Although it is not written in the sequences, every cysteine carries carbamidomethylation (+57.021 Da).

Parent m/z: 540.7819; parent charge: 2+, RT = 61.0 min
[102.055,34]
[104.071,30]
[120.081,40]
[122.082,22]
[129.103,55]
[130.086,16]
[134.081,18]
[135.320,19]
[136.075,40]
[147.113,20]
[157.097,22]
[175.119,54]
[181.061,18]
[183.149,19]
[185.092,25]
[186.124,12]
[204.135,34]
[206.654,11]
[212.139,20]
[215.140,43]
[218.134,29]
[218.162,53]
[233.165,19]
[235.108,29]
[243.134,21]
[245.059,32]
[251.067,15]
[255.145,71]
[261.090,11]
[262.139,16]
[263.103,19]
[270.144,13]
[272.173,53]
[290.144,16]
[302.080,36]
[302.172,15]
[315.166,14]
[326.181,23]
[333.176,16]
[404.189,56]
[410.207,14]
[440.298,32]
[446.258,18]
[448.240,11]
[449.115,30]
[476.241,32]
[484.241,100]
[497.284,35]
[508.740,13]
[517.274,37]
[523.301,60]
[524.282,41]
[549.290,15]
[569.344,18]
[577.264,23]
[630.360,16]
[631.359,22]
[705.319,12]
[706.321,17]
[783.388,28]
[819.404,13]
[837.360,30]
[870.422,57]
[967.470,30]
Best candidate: IPSSFTSVDK
Certainty: high
Close rivals: n/a
Monoisotopic mass: 1079.5499 Da; Mass error: -0.6 ppm; Share of listed intensity explained: 22%; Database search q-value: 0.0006; From protein: Terminal uridylyltransferase 4 (TUT4, Q5TAX3); Location: 184-193; Protein's organism: Homo sapiens; Residues whose order the peaks leave open: S4-F5, S7-V8
What each peak is: Imm-F (120.081) | y1-18 (129.103) | y1-17 (130.086) | y1 (147.113) | a2 (183.149) | y2 (262.139) | y4 (448.240) | y9^2+ (484.241) | y5 (549.290) | y7 (783.388) | y8 (870.422) | y9 (967.470)

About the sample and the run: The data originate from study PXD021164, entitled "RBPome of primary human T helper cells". Sampled organism(s): Homo sapiens. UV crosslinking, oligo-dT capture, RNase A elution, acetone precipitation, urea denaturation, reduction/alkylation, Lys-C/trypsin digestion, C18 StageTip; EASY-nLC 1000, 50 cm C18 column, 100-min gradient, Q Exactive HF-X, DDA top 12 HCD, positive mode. Recorded for this sample: material: induced regulatory CD4+ T cells; treatment: UV crosslinking; extract: oligo-dT RNA interactome capture eluate, RNase treated. Proteins were subjected to digestion with trypsin. Fragmentation method: HCD.